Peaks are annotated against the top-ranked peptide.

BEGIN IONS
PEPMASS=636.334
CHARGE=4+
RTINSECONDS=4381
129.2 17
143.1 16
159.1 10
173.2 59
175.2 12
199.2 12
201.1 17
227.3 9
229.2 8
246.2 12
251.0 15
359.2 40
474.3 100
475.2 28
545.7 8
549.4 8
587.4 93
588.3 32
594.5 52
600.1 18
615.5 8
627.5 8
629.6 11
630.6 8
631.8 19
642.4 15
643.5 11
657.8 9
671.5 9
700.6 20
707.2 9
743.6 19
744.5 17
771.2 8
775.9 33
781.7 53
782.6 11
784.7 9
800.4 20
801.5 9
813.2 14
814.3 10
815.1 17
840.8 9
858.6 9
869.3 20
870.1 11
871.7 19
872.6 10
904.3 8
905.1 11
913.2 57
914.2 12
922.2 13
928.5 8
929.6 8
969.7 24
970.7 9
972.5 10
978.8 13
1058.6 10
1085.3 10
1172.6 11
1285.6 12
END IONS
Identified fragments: 474.3 y4, 587.4 y5, 173.2 a2, 913.2 b18-H2O++, 781.7 y22+++, 359.2 y3, 588.3 y5 13C, 475.2 y4 13C, 700.6 y6 or y20+++, 800.4 b7, 631.8 parent-H2O++++, 743.6 y14++ or y21+++, 201.1 b2, 978.8 b19++, 922.2 b18++, 175.2 y1, 1285.6 b12, 246.2 y2, 1172.6 b11, 629.6 y12++, 972.5 y19++, 1058.6 y10, 801.5 y7, 858.6 y8, 707.2 b13++, 229.2 y2-NH3, 929.6 y9, 928.5 b9
Candidate: SLNERAEAGEDLKAEAGTLLDLAR (confidence 99%)
Mods: none; Chemical formula: C106H180N32O40; Calculated mass: 2541.3035 Da; Explained intensity: 59%; Bonds covered: 17 of 23; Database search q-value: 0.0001; Protein match: Chaperone protein HtpG (htpG, A9W1H7); Protein's organism: Methylorubrum extorquens; Order not fixed by the main ion series: S1-L2, N3-R5, A6-E7, A8-G9, E10-D11

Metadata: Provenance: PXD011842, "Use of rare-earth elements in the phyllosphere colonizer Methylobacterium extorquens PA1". Sample organism: Methylorubrum extorquens PA1. The sample: strain: PA1; material: bacterial cells. The proteins were cleaved with trypsin. MS instrument: Orbitrap Fusion | fragmentation: HCD. The fragment scans are low resolution (about ±0.5 m/z).